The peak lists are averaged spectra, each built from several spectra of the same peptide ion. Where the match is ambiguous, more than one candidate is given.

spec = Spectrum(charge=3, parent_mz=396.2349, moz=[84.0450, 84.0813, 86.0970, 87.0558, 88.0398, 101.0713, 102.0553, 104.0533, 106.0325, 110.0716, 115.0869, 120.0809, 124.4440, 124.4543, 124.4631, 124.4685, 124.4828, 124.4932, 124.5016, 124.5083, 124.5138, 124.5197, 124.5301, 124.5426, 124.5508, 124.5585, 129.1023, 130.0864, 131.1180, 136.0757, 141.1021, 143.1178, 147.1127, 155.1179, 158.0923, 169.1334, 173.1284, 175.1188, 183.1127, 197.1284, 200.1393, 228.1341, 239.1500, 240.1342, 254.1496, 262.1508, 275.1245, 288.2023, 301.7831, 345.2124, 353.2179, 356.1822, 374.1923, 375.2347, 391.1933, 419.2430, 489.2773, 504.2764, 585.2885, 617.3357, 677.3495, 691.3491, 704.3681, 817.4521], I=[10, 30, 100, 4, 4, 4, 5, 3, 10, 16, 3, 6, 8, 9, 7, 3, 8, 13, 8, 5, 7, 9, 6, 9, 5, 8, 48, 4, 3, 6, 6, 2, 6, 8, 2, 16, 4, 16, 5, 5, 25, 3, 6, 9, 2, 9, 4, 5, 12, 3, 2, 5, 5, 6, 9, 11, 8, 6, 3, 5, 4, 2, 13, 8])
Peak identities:
175.1188,y(1)
262.1508,y(2)
375.2347,y(3)
489.2773,y(4)
617.3357,y(6)
704.3681,y(7)
817.4521,y(8)
158.0923,y(1)-NH3
353.2179,b(3)-NH3
84.0450,imm Q-NH3
84.0813,imm K-NH3
86.0970,imm L/I
87.0558,imm N
101.0713,imm Q
Hits:
  IQKISGANLSR (prob. 99%)
Modified residues: none; Molecular formula: C50H91N17O16; Monoisotopic mass: 1185.6830 Da; Protein: Dihydrolipoyllysine-residue acetyltransferase component of pyruvate dehydrogenase complex (aceF, P06959); Position in protein: 408-418; Protein's organism: Escherichia coli; Stretches of unproven order: I1-K3, G6-A7

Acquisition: The specimen is from Escherichia coli. Fragmentation technique: HCD.